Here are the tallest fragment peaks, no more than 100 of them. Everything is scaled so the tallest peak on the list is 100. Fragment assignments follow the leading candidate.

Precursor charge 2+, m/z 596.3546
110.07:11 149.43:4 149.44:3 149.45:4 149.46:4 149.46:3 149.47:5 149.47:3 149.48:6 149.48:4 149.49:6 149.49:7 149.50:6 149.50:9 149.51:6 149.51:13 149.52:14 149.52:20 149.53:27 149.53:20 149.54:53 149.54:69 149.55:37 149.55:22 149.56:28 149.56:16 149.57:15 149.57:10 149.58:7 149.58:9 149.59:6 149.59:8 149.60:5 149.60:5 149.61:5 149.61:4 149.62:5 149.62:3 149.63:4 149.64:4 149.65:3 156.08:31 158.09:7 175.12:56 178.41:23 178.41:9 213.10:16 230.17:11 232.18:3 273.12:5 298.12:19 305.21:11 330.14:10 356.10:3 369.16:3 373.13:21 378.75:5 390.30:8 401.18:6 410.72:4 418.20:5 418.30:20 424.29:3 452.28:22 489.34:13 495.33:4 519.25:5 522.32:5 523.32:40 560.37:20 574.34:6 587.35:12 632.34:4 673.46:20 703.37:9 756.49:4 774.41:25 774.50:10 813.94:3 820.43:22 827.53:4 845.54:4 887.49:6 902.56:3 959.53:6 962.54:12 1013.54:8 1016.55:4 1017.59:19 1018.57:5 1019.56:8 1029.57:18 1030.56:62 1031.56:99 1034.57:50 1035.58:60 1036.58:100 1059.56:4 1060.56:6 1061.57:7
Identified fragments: [(175.12, "y1 +R"), (418.20, "y4 +AGD"), (519.25, "y5 +T"), (632.34, "y6 +L"), (703.37, "y7 +A"), (774.41, "y8 +A"), (418.30, "b1 +[TMTpro]-L"), (489.34, "b2 +A"), (560.37, "b3 +A"), (673.46, "b4 +L"), (774.50, "b5 +T"), (845.54, "b6 +A"), (902.56, "b7 +G"), (1017.59, "b8 +D"), (158.09, "y1-NH3"), (273.12, "y2-NH3"), (330.14, "y3-NH3"), (401.18, "y4-NH3"), (756.49, "b5-H2O"), (827.53, "b6-H2O"), (390.30, "a1"), (587.35, "precursor-H2O++"), (305.21, "cleaved tag")]
Match: [TMTpro]-LAALTAGDR
Match probability: 99%
Theoretical neutral mass: 1190.6944 Da; Precursor mass error: +0.2 ppm; Explained intensity: 19%; Bonds covered: 8 of 8; Protein: Carnitine O-palmitoyltransferase 1, liver isoform (CPT1A, P50416); Position in protein: 380-388; Neutral mass: 1190.695 Da; Stretches of unproven order: none

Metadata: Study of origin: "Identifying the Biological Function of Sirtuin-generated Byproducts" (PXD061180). The analysed material came from Homo sapiens. Conditions of this sample: strain: HCT116; material: cell lysate; extract: soluble fraction after 48-58 °C heat gradient; multiplexed treatments: water control, O-acetyl-ADP-ribose, ADP-ribose, nicotinamide, NAD, AMP (1 mM each). The protease here was trypsin. Measured on Orbitrap Fusion Lumos (HCD).